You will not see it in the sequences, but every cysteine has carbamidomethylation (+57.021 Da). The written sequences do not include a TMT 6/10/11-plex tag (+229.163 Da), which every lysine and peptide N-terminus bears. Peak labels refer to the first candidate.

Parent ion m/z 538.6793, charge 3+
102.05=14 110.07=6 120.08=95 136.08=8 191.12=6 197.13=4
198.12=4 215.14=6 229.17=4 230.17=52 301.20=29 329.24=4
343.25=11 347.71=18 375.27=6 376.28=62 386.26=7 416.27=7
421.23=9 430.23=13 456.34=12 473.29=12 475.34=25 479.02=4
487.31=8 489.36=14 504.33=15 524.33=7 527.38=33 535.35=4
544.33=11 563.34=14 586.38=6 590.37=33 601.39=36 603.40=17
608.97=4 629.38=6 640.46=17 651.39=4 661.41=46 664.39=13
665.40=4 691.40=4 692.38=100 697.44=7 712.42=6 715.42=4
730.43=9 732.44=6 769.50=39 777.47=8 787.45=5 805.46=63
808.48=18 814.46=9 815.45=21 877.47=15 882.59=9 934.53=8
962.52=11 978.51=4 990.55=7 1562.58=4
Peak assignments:
m/z 376.28: y1 +K
m/z 489.36: y2 +L
m/z 603.40: y3 +N
m/z 732.44: y4 +E
m/z 544.33: y7++ +IEL
m/z 343.25: b1 +I
m/z 456.34: b2 +L
m/z 527.38: b3 +A
m/z 640.46: b4 +I
m/z 769.50: b5 +E
m/z 882.59: b6 +L
m/z 586.38: y3-NH3
m/z 715.42: y4-NH3
m/z 102.05: immonium E
m/z 230.17: tag ion
Potential peptides: {"ILAIELENLK": "99%"}
Modified residues: only the fixed ones
Theoretical neutral mass: 1613.0169 Da
Bond coverage: 9 of 9
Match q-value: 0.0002
Neutral mass: 1613.016 Da

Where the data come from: Sample organism: Felis catus. Recorded for this sample: material: kidney medulla. The protein sample was treated with trypsin for digestion. Which instrument? Orbitrap Fusion Lumos.